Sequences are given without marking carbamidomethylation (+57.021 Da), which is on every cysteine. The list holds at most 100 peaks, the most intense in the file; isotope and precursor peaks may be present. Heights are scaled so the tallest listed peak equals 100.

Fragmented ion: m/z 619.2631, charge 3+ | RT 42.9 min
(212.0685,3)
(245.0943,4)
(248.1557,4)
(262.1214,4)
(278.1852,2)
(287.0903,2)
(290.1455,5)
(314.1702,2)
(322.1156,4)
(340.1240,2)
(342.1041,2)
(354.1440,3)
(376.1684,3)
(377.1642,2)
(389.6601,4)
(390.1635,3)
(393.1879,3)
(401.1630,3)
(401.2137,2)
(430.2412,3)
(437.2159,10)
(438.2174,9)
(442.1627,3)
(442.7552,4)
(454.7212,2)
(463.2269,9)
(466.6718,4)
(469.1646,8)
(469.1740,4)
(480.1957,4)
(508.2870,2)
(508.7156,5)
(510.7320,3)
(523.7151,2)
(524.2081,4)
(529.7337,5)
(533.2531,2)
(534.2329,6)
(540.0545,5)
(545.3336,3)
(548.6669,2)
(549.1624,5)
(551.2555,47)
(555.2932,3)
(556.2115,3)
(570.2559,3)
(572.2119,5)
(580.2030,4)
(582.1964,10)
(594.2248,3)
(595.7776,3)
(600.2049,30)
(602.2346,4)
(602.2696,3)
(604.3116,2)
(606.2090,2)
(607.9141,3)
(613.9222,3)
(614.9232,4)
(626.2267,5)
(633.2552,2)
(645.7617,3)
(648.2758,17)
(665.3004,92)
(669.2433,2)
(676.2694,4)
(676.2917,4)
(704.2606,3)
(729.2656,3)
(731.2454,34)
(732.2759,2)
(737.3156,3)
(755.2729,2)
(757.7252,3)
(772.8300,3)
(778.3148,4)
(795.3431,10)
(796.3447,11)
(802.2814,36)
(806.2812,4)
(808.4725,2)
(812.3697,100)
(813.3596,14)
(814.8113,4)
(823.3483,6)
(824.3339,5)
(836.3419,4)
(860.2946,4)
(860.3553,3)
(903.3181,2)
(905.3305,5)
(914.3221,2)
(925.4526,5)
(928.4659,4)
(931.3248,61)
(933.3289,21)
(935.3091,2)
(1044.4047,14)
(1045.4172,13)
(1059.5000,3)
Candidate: DSHEMMAEIFNNFDR
Match confidence: firm, 99%
Molecular formula: C78H114N22O27S2; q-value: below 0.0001; Precursor neutral mass: 1854.767 Da
Matched peaks: 812.3697 y6, 665.3004 y5, 931.3248 b8, 551.2555 y4, 802.2814 b7, 731.2454 b6, 600.2049 b5, 648.2758 y5-NH3, 1044.4047 b9, 1045.4172 b9 isotope, 796.3447 y6-NH3 isotope, 795.3431 y6-NH3, 437.2159 y3, 582.1964 b5-H2O, 463.2269 y7²⁺, 469.1646 b4, 534.2329 y4-NH3, 572.2119 a5, 925.4526 y7, 290.1455 y2, 322.1156 b3-H2O, 454.7212 y7-NH3²⁺, 340.1240 b3, 314.1702 AEI internal, 533.2531 y4-H2O

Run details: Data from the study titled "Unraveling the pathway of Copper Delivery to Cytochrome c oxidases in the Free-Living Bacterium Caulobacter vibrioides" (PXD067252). Material from Caulobacter vibrioides NA1000 was analysed. Sample conditions: strain: NA1000; material: whole cells. Digested with trypsin. Spectrometer: timsTOF Pro.